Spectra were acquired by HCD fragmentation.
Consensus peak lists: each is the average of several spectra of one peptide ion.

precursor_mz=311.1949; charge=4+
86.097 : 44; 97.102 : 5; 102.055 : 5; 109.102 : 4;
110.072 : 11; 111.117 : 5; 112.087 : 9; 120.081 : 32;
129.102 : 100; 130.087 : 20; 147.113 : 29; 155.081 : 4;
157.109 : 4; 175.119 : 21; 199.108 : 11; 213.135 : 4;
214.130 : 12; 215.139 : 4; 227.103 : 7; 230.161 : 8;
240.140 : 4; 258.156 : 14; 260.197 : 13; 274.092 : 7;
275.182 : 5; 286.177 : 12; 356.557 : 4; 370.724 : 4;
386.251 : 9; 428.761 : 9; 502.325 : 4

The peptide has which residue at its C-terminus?
K (lysine).

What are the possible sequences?
RTKPEKLELK
ID confidence: 0.99

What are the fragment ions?
129.102: y1-H2O, 86.097: L/I immonium, 147.113: y1, 130.087: y1-NH3, 258.156: b2, 260.197: y2, 286.177: y7+++, 199.108: int. PE-CO, 428.761: y7++, 386.251: b3, 112.087: R-NH3 immonium, 230.161: a2, 227.103: int. PE, 102.055: E immonium, 370.724: b6++, 502.325: y4

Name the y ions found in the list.
y1, y2, y4 and y7.

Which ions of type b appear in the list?
b2, b3 and b6.